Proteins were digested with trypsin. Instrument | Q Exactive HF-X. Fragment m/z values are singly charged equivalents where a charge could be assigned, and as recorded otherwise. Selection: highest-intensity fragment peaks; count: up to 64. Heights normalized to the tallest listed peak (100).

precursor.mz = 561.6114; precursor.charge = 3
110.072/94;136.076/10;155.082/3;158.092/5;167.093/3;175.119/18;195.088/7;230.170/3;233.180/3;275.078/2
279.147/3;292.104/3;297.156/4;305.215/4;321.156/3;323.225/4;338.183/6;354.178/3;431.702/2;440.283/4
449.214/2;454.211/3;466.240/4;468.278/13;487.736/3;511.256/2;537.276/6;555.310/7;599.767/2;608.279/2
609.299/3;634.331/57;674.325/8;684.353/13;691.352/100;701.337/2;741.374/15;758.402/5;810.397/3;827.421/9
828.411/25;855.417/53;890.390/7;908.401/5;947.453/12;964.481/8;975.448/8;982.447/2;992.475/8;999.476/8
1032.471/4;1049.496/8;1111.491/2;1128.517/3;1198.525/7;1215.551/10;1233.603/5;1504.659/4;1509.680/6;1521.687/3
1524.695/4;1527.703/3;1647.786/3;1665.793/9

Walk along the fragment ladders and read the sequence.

In neutral form, the 3+ precursor at m/z 561.6114 has a mass of 1681.812 Da.

y ions in order from the C-terminus, measured from water plus a proton (19.018):
y1 175.119: +156.101 = R
y2 338.183: +163.064 = Y
y3 466.240: +128.057 = Q
y4 537.276: +71.036 = A
y5 634.331: +97.055 = P
y6 691.352: +57.021 = G
y7 828.411: +137.059 = H
y9 999.476: +171.065 = tentatively G + N, order unknown
y10 1128.517: +129.041 = E
y11 1215.551: +87.034 = S
End of the y ladder to MH+: 467.27 = Y with the terminal +304.21

b ladder from the N-terminus, baseline proton = 1.007:
b1 468.278: +467.271 = Y with the terminal +304.21
b2 555.310: +87.032 = S
b3 684.353: +129.043 = E
b4 741.374: +57.021 = G
b5 855.417: +114.043 = N
b6 992.475: +137.058 = H
b7 1049.496: +57.021 = G

The matching sequence is [TMTpro]-YSEGNHGPAQYR, which has a calculated mass of 1681.813 Da.

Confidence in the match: almost certain, 99%
Interpreted peaks:
* 110.072 = immonium H
* 136.076 = immonium Y
* 155.082 = GP internal
* 158.092 = y1-NH3
* 167.093 = HG-CO internal
* 175.119 = y1
* 195.088 = HG internal
* 297.156 = PAQ internal
* 305.215 = intact tag
* 321.156 = y2-NH3
* 338.183 = y2
* 354.178 = GPAQ internal
* 440.283 = a1
* 449.214 = y3-NH3
* 466.240 = y3
* 468.278 = b1
* 487.736 = b6-H2O++
* 537.276 = y4
* 555.310 = b2
* 599.767 = y11-NH3++
* 608.279 = y11++
* 609.299 = b9++
* 634.331 = y5
* 674.325 = y6-NH3
* 684.353 = b3
* 691.352 = y6
* 741.374 = b4
* 827.421 = a5
* 828.411 = y7
* 855.417 = b5
* 964.481 = a6
* 975.448 = b6-NH3
* 982.447 = y9-NH3
* 992.475 = b6
* 999.476 = y9
* 1032.471 = b7-NH3
* 1049.496 = b7
* 1111.491 = y10-NH3
* 1128.517 = y10
* 1198.525 = y11-NH3
* 1215.551 = y11